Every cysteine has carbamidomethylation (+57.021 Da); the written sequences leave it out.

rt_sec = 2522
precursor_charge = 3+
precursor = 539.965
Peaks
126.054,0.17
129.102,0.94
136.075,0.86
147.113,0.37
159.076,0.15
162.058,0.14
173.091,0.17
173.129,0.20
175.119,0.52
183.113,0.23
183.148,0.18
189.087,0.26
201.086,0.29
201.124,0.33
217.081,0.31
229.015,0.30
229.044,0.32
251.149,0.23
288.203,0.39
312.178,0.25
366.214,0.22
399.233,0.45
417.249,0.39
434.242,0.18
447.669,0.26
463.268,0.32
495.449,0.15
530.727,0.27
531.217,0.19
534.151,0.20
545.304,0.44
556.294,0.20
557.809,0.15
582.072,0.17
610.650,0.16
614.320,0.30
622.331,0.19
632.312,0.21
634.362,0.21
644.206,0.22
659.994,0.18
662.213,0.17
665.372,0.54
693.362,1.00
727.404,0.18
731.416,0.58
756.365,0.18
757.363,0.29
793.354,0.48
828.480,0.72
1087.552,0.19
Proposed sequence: ERAPPAAPPPPPAPPR, very likely, 90%
Modifications: none
Formula: C74H116N22O19
Monoisotopic mass: 1616.8787 Da
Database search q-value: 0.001
Residues whose order the peaks leave open: E1-A6, P11-P15
Marked peaks: 175.119 [y1] | 634.362 [y6] | 731.416 [y7] | 366.214 [y7(2+)] | 828.480 [y8] | 463.268 [y9(2+)] | 622.331 [b6] | 693.362 [b7] | 665.372 [a7] | 434.242 [int PPAAP]

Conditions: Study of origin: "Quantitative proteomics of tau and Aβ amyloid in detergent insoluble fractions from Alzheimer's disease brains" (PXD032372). The analysed material came from Homo sapiens. Conditions of this sample: material: frontal cortex; clinical group: Alzheimer's disease. The peptides come from proteins digested with trypsin. Spectra from Orbitrap Eclipse, fragmentation method HCD.